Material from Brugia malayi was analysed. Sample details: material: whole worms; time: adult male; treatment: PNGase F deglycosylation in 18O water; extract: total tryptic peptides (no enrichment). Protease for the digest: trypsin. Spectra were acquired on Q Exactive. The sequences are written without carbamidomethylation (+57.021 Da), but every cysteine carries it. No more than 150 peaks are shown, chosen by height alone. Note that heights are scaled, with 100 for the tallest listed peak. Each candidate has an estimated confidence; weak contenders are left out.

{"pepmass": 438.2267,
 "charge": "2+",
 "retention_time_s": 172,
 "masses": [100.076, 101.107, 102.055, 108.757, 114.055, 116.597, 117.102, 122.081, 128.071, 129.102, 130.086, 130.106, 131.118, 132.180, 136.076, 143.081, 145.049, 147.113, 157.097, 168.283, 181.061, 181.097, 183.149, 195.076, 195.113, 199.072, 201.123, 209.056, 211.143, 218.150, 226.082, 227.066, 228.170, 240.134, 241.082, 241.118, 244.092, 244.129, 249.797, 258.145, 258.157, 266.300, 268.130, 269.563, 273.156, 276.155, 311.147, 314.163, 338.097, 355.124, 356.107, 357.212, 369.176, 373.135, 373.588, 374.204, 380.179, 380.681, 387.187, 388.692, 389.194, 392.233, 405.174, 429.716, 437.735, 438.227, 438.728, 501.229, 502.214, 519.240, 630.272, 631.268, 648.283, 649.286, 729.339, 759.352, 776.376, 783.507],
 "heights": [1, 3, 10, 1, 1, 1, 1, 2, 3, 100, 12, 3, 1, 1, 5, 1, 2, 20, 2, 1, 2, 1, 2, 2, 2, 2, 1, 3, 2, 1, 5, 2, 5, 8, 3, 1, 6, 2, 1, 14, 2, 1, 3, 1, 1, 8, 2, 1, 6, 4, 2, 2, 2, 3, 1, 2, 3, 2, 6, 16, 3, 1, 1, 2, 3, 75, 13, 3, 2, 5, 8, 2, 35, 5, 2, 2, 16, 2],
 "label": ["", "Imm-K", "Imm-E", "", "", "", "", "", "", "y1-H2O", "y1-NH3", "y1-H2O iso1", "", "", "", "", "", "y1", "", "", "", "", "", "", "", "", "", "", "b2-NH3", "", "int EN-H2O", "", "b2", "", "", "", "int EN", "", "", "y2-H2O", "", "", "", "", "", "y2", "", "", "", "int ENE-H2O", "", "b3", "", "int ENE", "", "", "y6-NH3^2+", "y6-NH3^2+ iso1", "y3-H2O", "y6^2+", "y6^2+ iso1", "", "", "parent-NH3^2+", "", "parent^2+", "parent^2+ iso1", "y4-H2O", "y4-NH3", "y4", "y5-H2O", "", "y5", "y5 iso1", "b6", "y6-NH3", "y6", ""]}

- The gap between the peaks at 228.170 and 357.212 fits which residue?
  The difference is 129.042, which corresponds to glutamate (E), residue mass 129.043.

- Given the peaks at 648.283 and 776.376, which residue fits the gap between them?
  Here the gap is 128.093, a match for lysine (K) with its residue mass of 128.095.

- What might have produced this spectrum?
  * VKENEEK (0.95)

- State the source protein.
  Bm6219, isoform e (Bm6219, A0A1I9G7T8), residues 13629 to 13635 (not unique: other genes encoding it, 6).

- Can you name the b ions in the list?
  b2, b3 and b6.

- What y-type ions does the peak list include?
  y1, y2, y4, y5 and y6.

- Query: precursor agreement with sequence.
  Taking 438.2271 as the calculated m/z, the error equals -0.9 ppm.